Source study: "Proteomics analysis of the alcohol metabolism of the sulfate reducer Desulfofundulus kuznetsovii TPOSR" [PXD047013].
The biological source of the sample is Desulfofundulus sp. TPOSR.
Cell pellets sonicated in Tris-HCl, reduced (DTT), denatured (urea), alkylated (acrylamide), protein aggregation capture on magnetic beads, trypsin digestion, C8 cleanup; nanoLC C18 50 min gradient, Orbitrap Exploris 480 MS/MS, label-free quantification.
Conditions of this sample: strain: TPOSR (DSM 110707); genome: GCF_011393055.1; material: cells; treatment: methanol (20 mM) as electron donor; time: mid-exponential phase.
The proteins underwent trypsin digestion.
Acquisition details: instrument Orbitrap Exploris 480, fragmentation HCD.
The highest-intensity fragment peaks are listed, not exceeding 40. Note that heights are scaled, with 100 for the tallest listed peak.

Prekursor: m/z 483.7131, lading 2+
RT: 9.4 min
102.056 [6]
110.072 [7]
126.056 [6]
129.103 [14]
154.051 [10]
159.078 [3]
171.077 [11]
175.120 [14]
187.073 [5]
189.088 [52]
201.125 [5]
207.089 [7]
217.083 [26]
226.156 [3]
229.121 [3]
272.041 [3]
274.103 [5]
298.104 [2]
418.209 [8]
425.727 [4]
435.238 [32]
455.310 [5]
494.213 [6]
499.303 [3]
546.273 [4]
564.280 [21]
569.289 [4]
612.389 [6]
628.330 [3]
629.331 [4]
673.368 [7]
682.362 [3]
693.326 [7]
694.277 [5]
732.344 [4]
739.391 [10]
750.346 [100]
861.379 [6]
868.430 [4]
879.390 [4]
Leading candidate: SEGEEPYR
Estimated probability: 0.99
Chemical formula: C40H59N11O17
Precursor mass error: +2.7 ppm
Explained intensity: 68%
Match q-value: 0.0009
Precursor neutral mass: 965.412 Da
Stretches of unproven order: P6-Y7
Marked peaks:
mz,ion
102.056,imm. E
159.078,int(EG-CO)
175.120,y_1
187.073,int(EG)
189.088,a_2
217.083,b_2
274.103,b_3
418.209,y_3-NH3
435.238,y_3
546.273,y_4-H2O
564.280,y_4
693.326,y_5
750.346,y_6
861.379,y_7-H2O
879.390,y_7